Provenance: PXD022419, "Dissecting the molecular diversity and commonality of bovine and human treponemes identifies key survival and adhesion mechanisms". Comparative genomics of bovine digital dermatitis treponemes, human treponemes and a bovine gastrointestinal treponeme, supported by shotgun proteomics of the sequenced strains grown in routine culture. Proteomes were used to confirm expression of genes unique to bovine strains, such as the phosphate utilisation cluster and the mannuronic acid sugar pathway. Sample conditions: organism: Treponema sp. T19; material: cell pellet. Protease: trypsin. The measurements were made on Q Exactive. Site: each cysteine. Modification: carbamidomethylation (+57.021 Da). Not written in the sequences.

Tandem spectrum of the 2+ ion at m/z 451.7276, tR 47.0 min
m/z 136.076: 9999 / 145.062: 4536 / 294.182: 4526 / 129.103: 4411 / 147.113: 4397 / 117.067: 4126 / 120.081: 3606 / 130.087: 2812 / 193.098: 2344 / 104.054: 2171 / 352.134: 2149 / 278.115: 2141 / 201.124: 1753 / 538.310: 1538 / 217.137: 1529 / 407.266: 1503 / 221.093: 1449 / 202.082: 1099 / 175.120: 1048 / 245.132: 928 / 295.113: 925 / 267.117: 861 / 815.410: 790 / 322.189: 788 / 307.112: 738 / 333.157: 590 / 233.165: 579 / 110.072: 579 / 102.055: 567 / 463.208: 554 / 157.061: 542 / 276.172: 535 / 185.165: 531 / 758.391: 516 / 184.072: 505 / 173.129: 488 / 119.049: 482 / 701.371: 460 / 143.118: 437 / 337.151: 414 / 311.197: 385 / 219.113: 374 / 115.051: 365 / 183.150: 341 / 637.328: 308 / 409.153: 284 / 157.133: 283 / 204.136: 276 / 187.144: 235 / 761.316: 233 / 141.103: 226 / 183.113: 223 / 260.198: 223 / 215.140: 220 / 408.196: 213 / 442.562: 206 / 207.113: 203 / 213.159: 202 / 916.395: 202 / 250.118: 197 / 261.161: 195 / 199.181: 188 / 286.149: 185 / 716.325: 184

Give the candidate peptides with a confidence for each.
SGGYMLFK (99%)

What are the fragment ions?
147.113  y1
294.182  y2
407.266  y3
538.310  y4
701.371  y5
758.391  y6
815.410  y7
145.062  b2
202.082  b3
129.103  y1-H2O
130.087  y1-NH3
276.172  y2-H2O
184.072  b3-H2O
117.067  a2
115.051  int GG
193.098  int GY-CO
217.137  int ML-CO
221.093  int GY
233.165  int LF-CO
245.132  int ML
261.161  int LF
267.117  int YM-CO
278.115  int GGY
295.113  int YM
352.134  int GYM
408.196  int YML
409.153  int GGYM
104.054  imm M
120.081  imm F
136.076  imm Y

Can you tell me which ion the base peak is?
The ion at m/z 136.076 is imm Y, corresponding to the immonium ion of tyrosine.

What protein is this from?
Uncharacterized protein (HMPREF9195_00920, A0AA87NTH5, Treponema medium), residues 508 to 515.

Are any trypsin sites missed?
None.